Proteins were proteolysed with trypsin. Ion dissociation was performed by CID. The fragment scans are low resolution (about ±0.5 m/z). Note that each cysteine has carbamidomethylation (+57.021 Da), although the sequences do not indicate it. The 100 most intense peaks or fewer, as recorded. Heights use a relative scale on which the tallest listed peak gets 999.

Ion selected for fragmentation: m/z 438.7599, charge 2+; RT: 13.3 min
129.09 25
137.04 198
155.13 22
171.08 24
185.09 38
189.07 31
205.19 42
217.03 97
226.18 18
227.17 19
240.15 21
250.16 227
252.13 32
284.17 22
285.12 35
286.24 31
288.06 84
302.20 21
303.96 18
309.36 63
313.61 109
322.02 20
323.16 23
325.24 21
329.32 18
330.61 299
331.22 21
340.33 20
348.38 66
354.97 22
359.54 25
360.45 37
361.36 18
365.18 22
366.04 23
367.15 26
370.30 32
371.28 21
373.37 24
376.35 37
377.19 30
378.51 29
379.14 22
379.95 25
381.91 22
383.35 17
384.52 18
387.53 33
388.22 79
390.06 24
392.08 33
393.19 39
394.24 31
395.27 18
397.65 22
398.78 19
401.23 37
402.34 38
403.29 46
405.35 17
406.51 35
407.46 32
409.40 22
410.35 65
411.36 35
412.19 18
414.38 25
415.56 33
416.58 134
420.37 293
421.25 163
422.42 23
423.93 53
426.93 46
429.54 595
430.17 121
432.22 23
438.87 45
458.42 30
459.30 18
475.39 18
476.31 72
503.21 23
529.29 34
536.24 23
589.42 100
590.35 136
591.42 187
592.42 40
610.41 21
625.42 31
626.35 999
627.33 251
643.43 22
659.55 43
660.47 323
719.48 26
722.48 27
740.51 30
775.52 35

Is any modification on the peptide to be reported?
Yes. On the peptide: a heavy SILAC label on K7 and a heavy SILAC label on K8.

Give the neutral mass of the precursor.
875.505 Da, obtained as 2 × (m/z − 1.00728).

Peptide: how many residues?
8 amino acid residues.

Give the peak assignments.
137.04  y_1-H2O
155.13  y_1
189.07  a_2
217.03  b_2
288.06  b_3
330.61  y_6^2
401.23  b_4
429.54  parent-H2O^2
476.31  y_4
529.29  b_5
589.42  y_5
643.43  y_6-NH3
660.47  y_6
722.48  b_7
775.52  y_7

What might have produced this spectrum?
TDALQGK(+8)K(+8) (confidence 99%)

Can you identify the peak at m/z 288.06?
What appears at m/z 288.06 is b_3, namely the first 3 residues (TDA), charge 1+.